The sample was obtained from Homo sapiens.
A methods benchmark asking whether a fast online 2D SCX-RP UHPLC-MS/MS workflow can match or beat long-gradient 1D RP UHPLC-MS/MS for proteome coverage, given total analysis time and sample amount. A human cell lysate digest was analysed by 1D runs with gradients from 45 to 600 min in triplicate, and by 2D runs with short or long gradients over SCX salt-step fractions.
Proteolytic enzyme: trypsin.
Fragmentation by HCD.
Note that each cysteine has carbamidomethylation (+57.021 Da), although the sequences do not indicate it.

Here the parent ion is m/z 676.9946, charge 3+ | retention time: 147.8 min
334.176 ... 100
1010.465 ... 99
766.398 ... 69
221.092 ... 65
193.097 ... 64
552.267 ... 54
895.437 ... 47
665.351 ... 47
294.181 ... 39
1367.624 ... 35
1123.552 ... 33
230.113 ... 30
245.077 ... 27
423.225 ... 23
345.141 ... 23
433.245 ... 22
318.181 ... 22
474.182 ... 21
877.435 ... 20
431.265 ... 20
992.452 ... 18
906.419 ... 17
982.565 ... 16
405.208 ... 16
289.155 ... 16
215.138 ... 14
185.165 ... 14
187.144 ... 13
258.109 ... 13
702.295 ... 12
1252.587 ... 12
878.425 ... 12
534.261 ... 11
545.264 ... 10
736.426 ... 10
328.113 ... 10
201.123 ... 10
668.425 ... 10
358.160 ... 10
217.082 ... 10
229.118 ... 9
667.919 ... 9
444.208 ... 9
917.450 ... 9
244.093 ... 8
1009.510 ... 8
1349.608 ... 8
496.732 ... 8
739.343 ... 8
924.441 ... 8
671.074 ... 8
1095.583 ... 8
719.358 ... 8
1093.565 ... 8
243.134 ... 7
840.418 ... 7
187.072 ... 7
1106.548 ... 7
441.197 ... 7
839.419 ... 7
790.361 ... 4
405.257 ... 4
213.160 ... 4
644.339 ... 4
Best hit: GYLVTQDELDQ(deam)TLEEFK [near certain, 99%]
Calculated mass: 2027.9575 Da; Explained intensity: 80%; Bond coverage: 13 of 16; From protein: DNA-directed RNA polymerases I, II, and III subunit RPABC1 (POLR2E, P19388); Location: 25-41; Organism: Homo sapiens; Observed mass: 2027.962 Da; Order not shown by the fragments: G1-Y2, T5-Q6, F16-K17
Annotated peaks: 185.165 [internal-LV-CO], 187.144 [internal-TL-CO], 193.097 [a2], 201.123 [internal-VT], 213.160 [internal-LV], 215.138 [internal-TL], 217.082 [internal-DE-CO], 221.092 [b2], 229.118 [internal-LD], 230.113 [internal-TQ], 243.134 [internal-EL], 244.093 [internal-QD], 245.077 [internal-DE], 294.181 [y2], 334.176 [b3], 345.141 [internal-TQD], 358.160 [internal-DEL], 423.225 [y3], 433.245 [b4], 444.208 [internal-VTQD], 474.182 [internal-TQDE], 496.732 [y8-H2O^2], 534.261 [y4-H2O], 552.267 [y4], 644.339 [b6-H2O], 665.351 [y5], 739.343 [y12-H2O^2], 766.398 [y6], 790.361 [y13-NH3^2], 877.435 [y7-H2O], 878.425 [a8], 895.437 [y7], 906.419 [b8], 992.452 [y8-H2O], 1010.465 [y8], 1123.552 [y9], 1252.587 [y10], 1349.608 [y11-H2O], 1367.624 [y11]